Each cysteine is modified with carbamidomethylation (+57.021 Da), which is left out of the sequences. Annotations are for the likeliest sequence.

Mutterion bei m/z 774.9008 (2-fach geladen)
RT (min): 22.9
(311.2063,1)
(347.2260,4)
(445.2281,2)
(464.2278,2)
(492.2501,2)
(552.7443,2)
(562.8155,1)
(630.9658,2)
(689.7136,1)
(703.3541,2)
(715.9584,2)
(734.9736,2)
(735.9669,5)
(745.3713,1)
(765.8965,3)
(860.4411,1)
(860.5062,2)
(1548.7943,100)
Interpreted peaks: nothing assigned
Match: unassigned
Observed mass: 1547.787 Da

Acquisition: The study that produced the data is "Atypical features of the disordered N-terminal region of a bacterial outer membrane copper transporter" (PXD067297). Origin (species): Caulobacter vibrioides NA1000. Proteins were proteolysed with trypsin. Instrument used: timsTOF Pro.